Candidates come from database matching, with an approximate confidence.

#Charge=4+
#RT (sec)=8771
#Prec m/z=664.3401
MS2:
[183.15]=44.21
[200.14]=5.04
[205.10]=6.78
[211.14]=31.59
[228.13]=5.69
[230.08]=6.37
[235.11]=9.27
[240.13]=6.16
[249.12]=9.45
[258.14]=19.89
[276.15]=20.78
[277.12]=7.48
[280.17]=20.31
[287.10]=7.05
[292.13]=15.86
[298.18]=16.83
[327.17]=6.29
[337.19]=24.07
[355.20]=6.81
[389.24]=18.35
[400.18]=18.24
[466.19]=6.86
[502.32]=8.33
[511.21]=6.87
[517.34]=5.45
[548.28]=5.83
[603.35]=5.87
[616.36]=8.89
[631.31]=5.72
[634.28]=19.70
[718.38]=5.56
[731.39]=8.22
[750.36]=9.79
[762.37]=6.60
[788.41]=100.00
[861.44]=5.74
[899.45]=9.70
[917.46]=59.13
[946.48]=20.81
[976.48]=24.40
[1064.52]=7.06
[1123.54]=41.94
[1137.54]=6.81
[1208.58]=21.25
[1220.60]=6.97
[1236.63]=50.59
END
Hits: {"VGYQADKVDFIPISGFEGDNLIEK": "near certain"}
Elemental formula: C121H184N28O39
Theoretical neutral mass: 2653.3275 Da
Precursor error: +1.4 ppm
Protein: Elongation factor 1-alpha (PBANKA_1133300, A0A077XDU3)
Location: 179-202
Precursor neutral mass: 2653.331 Da
Order not fixed by the main ion series: V1-D6, P12-I13, S14-G15, E23-K24
What each peak is: 276.15 (y2), 389.24 (y3), 502.32 (y4), 616.36 (y5), 731.39 (y6), 788.41 (y7), 917.46 (y8), 1064.52 (y9), 1208.58 (y11), 634.28 (b6), 762.37 (b7), 861.44 (b8), 976.48 (b9), 1123.54 (b10), 1236.63 (b11), 258.14 (y2-H2O), 899.45 (y8-H2O), 183.15 (int IP-CO), 200.14 (int NL-CO), 205.10 (int GF), 211.14 (int IP), 228.13 (int NL), 230.08 (int DN), 249.12 (int FE-CO), 277.12 (int FE), 280.17 (int PIS-H2O), 287.10 (int GDN), 292.13 (int YQ), 298.18 (int PIS), 355.20 (int PISG), 400.18 (int GDNL), 631.31 (int PISGFE)

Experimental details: Protein digestion was performed with trypsin. The data come from Q Exactive Plus.